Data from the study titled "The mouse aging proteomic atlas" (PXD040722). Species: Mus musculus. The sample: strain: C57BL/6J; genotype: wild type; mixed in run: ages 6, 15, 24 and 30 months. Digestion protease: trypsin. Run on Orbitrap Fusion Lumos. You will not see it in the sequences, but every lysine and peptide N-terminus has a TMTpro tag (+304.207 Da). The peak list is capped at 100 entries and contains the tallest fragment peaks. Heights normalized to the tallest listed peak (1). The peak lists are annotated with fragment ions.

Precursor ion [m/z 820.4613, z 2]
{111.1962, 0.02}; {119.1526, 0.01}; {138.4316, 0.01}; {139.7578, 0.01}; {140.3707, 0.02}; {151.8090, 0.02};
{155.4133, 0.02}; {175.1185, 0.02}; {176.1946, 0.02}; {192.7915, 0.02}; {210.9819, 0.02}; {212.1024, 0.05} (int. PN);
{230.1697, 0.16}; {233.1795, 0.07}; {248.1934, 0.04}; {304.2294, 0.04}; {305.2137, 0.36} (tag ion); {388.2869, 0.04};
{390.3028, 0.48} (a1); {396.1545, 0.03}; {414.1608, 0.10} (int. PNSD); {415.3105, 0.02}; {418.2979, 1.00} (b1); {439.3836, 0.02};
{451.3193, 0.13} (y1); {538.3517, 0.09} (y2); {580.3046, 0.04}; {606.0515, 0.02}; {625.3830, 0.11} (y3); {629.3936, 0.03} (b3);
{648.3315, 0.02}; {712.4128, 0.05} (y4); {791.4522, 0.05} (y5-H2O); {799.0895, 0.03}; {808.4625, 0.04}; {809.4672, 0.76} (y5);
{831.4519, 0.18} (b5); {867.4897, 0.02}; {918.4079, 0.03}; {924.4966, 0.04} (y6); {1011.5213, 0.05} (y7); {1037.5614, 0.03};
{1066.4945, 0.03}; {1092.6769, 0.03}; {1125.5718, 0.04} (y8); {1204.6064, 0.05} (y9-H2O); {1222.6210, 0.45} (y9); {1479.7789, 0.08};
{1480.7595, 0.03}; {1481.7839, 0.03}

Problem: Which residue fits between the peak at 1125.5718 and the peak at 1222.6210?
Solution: gap=97.0492; residue=proline (P); residue mass=97.0528

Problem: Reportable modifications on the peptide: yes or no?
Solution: No modifications to list.

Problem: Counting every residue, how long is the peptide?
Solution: 10 residues.

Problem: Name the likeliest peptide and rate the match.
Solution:
#1 IPNSDPSSSK (confidence 99%)

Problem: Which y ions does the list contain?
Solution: y1, y2, y3, y4, y5, y6, y7, y8 and y9.

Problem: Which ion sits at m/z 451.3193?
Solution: Ion y1 is the peak at m/z 451.3193: the last residue (K), charge 1+.